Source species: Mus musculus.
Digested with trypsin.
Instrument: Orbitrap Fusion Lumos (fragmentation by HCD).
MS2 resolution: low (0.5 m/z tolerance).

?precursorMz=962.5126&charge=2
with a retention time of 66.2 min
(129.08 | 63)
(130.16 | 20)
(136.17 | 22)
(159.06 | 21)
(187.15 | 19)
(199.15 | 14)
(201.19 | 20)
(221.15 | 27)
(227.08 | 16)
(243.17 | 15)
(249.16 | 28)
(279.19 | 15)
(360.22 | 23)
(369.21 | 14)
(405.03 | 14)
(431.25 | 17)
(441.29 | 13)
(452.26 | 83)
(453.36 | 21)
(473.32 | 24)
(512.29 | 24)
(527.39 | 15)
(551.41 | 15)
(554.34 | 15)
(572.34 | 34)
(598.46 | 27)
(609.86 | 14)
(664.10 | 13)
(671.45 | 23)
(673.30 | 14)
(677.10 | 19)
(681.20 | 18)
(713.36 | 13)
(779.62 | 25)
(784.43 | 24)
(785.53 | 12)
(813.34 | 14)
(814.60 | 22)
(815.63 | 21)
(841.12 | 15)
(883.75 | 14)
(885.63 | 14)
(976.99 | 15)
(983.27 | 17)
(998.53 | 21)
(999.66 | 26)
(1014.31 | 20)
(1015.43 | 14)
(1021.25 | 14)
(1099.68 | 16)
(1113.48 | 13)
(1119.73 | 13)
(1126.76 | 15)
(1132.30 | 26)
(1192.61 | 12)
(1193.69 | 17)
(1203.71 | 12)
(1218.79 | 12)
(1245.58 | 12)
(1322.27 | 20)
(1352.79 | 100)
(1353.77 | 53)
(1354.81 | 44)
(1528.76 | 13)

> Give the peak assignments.
1352.79 y12+, 1353.77 y12+ 13C, 572.34 y5+ or b6+, 473.32 y4+, 784.43 y7+, 671.45 y6+, 360.22 y3+, 998.53 y9+, 201.19 b2+, 677.10 y12++, 554.34 y5-H2O+ or b6-H2O+, 1126.76 y10+, 785.53 y7+ 13C

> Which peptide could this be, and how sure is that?
LSENGAPEQDVLVVIGQR (99%)

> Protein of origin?
Hyaluronan and proteoglycan link protein 3 (Hapln3, Q80WM5), residues 91 to 108.

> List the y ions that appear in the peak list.
y3, y4, y6, y7, y9, y10 and y12.